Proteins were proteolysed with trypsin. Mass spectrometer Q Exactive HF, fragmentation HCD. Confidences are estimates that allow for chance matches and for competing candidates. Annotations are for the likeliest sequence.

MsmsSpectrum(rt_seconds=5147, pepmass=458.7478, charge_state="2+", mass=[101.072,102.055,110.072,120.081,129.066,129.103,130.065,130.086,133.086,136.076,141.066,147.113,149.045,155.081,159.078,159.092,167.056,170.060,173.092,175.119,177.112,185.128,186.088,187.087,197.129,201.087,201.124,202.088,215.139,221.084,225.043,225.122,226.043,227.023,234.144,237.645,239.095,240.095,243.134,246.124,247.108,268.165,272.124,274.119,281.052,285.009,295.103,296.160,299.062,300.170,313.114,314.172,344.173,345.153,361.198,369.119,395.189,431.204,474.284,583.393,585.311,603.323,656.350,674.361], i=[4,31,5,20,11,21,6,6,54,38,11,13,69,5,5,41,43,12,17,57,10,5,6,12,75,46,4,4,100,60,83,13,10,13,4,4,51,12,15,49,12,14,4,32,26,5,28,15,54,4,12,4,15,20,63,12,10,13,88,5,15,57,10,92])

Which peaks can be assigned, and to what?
{"a1": 102.055, "imm. W": 159.092, "y1": 175.119, "a2": 215.139, "b2-18": 225.122, "b2": 243.134, "b3-18": 296.160, "b3": 314.172, "y2-17": 344.173, "y2": 361.198, "y3": 474.284, "y4-18": 585.311, "y4": 603.323, "y5-18": 656.350, "y5": 674.361}

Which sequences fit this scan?
ELAEIWR
Match probability: 98%

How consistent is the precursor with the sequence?
Calc. m/z 458.7480, error -0.4 ppm.

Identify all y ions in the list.
y1, y2, y3, y4 and y5.

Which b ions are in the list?
b2 and b3.